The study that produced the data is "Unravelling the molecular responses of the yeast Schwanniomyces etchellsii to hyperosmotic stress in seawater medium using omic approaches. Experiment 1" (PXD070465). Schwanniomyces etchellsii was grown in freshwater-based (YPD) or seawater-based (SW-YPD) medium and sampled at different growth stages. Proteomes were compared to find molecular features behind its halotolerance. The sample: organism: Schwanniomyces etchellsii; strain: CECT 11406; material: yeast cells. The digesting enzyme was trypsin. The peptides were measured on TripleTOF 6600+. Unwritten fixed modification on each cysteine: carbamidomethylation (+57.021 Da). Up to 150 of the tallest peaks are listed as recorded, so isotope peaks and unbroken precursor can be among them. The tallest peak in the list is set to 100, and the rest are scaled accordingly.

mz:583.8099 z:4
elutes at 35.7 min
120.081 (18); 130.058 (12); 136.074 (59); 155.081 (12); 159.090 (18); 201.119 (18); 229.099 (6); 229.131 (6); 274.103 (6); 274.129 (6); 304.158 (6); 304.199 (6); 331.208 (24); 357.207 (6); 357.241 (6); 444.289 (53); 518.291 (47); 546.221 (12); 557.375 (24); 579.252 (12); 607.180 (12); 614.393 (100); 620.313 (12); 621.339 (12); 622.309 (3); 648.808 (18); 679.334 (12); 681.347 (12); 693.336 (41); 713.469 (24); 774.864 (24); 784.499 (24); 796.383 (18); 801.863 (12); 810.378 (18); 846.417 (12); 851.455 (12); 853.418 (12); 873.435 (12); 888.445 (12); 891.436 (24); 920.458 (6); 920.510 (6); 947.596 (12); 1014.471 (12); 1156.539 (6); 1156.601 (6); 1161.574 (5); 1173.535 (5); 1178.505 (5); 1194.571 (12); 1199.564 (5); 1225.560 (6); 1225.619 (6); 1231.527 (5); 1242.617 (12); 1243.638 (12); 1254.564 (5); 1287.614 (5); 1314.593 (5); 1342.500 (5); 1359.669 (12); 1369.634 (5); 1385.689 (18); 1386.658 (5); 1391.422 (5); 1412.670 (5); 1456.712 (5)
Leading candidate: YGINHGLTNWSAAYAVGLLVGR, 90%
Modifications: none | Molecular formula: C107H162N30O29 | Theoretical neutral mass: 2331.2124 Da | Mass error: -0.8 ppm | Matched intensity: 48% | Bonds covered: 9 of 21 | Order not shown by the fragments: Y1-W10, S11-A12, V20-R22
Fragment annotation:
331.208  y3
444.289  y4
557.375  y5
614.393  y6
713.469  y7
357.241  y7++
784.499  y8
1156.539  b10
1314.593  b12
693.336  b13++
774.864  b14++
810.378  b15++
888.445  b17++
1225.560  b11-H2O
648.808  b12-H2O++
801.863  b15-NH3++
136.074  immonium Y
159.090  immonium W